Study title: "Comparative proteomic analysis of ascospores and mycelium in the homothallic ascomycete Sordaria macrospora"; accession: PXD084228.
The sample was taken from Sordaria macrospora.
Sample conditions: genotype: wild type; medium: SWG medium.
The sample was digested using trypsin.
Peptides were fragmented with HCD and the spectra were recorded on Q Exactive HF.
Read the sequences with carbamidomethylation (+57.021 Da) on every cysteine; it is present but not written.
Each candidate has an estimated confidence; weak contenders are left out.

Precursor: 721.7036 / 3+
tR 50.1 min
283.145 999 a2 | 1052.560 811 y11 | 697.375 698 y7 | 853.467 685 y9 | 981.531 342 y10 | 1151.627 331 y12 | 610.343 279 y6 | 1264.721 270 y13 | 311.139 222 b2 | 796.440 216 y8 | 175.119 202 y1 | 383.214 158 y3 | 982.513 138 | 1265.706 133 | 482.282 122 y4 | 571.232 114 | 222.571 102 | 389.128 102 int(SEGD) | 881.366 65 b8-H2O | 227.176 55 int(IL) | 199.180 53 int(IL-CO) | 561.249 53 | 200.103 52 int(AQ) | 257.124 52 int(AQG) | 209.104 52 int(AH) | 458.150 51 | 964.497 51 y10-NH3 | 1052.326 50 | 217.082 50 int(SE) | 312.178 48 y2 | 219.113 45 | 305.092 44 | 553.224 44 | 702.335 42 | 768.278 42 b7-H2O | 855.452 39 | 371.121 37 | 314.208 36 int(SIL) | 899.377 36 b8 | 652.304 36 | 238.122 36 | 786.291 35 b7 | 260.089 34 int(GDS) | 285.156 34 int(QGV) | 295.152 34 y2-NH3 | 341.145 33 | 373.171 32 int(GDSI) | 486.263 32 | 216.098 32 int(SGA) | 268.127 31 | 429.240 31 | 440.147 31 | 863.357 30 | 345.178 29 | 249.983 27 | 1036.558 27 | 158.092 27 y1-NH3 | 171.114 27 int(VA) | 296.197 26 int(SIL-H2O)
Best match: YFSEGDSILVAQGVSGAVAHR, 99%
Elemental formula: C95H147N27O31; Explained intensity: 84%; Backbone bonds with an ion: 14 of 20; Protein match: Inosine-5'-monophosphate dehydrogenase (SMACR_02848, A0A8S8ZTT4); Species: Sordaria macrospora; Observed mass: 2162.089 Da; Residues the ladder does not order: Y1-F2, S3-S7, G16-A17